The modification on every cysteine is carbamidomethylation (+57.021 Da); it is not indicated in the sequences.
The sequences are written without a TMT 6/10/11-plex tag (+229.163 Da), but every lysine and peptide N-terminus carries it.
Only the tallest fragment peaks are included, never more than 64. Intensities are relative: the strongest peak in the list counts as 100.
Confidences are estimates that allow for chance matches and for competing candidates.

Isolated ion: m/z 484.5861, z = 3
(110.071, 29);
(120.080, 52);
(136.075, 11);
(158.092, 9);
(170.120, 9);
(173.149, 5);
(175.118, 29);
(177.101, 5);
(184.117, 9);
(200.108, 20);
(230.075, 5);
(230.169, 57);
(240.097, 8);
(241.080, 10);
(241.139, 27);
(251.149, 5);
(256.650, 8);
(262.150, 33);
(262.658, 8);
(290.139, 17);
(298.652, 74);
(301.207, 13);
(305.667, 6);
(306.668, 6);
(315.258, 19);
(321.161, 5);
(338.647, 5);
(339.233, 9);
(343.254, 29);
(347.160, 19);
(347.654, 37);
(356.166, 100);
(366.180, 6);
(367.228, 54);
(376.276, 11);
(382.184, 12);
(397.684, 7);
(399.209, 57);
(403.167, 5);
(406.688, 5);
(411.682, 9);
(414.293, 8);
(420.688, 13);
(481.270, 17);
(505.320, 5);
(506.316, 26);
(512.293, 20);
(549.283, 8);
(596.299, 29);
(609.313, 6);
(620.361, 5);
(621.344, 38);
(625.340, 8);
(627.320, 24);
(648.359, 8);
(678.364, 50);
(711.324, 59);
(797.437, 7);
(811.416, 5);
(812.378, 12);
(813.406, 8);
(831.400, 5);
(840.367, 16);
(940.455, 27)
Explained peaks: 110.071 is immonium H | 120.080 is immonium F | 136.075 is immonium Y | 158.092 is y1-NH3 | 175.118 is y1 | 200.108 is y3^2 | 230.169 is whole tag | 251.149 is IH internal | 256.650 is y4^2 | 262.150 is y2 | 315.258 is a1 | 343.254 is b1 | 382.184 is y3-NH3 | 399.209 is y3 | 506.316 is b2 | 512.293 is y4 | 609.313 is y5-H2O | 621.344 is b3 | 627.320 is y5 | 678.364 is b4 | 813.406 is y7-H2O | 831.400 is y7 | 940.455 is b6
Ranking:
1) IYDGFDIHSR (high, 99%)
PTMs: only the fixed ones
Theoretical neutral mass: 1450.7408 Da
Precursor error: -3.0 ppm
Share of listed intensity explained: 46%
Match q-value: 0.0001
From protein: Cubilin (Cubn, Q9JLB4)
Position in protein: 1912-1921

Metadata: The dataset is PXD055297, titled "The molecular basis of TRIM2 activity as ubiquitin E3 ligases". The study's record names Homo sapiens and Mus musculus. Sample details: method: TMT isobaric labelling, high pH reversed-phase fractionation, nanoLC-MS/MS DDA; fraction: fraction 11. Protein digestion was performed with trypsin. For these spectra the fragmentation method was HCD.